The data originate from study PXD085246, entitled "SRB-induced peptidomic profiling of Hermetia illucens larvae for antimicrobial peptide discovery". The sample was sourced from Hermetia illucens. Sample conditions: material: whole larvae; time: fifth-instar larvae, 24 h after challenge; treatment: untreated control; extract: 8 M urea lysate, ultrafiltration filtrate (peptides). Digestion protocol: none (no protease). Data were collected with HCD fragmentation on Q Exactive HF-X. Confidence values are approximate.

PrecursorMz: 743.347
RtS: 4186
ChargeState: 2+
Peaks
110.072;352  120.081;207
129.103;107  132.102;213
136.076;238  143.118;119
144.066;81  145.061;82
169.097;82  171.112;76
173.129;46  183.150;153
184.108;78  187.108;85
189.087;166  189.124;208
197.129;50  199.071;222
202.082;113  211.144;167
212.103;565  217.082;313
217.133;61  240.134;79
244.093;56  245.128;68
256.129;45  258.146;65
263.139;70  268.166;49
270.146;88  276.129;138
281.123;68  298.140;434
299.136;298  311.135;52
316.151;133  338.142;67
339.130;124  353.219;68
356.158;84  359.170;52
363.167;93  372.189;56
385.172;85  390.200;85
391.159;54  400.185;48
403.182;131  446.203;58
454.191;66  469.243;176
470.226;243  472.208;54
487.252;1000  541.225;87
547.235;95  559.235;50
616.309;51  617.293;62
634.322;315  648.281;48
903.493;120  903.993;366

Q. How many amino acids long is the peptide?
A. The peptide is 14 residues long.

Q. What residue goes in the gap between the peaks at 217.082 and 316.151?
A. Subtraction gives 99.069, which matches the residue mass of valine (V) (99.068).

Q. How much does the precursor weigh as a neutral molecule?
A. M = (m/z − 1.00728) × 2 = 1484.679 Da.

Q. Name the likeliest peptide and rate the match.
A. DTVSSSFQFPNSGL
Assignment confidence: 99%

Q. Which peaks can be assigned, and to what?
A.
ion	m/z
immonium F	120.08
y1	132.10
int(SG)	145.06
int(VS-H2O)	169.10
y2-H2O	171.11
int(PN-CO)	184.11
int(VS)	187.11
a2	189.09
y2	189.12
b2-H2O	199.07
int(NS)	202.08
int(PN)	212.10
b2	217.08
int(FP-CO)	217.13
int(FP)	245.13
y3-H2O	258.15
int(PNS-H2O)	281.12
b3-H2O	298.14
int(PNS)	299.14
b3	316.15
int(PNSG)	356.16
int(FPN)	359.17
int(SFQ)	363.17
y4-H2O	372.19
b4-H2O	385.17
y4	390.20
b4	403.18
int(FPNS)	446.20
y5-H2O	469.24
y5-NH3	470.23
b5-H2O	472.21
y5	487.25
b6-H2O	559.24
y6-H2O	616.31
y6-NH3	617.29
y6	634.32

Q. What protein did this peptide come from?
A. Uncharacterized protein (HERILL_LOCUS15938, A0A7R8Z2J4), residues 23 to 36.